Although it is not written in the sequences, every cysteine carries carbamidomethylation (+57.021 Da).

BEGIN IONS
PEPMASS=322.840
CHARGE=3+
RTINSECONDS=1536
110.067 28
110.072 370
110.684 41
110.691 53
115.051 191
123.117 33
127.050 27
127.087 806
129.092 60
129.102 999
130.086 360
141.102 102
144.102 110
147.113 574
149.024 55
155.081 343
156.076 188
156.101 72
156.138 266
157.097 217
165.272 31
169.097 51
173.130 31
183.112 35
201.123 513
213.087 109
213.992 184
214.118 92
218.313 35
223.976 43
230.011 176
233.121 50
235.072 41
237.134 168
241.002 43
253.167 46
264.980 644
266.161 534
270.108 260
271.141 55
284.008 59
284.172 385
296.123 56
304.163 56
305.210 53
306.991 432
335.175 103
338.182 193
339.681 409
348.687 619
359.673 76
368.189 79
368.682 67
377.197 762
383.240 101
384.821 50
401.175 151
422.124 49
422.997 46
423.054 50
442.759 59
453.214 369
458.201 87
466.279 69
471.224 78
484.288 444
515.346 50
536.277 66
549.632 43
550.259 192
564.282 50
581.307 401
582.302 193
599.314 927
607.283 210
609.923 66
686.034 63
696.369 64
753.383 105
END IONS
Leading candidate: GGVGPDTVHK
Probability correct: 90%
Modifications: none; Monoisotopic mass: 965.4930 Da; Protein match: Ribulose-phosphate 3-epimerase (RPE, Q96AT9); Protein positions: 176-185; Organism: Homo sapiens; Residues the ladder does not order: none
Annotation:
* 110.07 = immonium H
* 115.05 = b2
* 129.10 = y1-H2O
* 130.09 = y1-NH3
* 147.11 = y1
* 214.12 = b3
* 266.16 = y2-H2O
* 270.11 = int. GPD
* 271.14 = b4
* 284.17 = y2
* 338.18 = int. TVH
* 339.68 = y6-H2O^2
* 348.69 = y6^2
* 368.19 = b5
* 368.68 = y7-NH3^2
* 377.20 = y7^2
* 383.24 = y3
* 466.28 = y4-H2O
* 484.29 = y4
* 550.26 = int. PDTVH
* 581.31 = y5-H2O
* 599.31 = y5
* 696.37 = y6
* 753.38 = y7

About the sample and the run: Organism: Homo sapiens. Fragmentation used: HCD.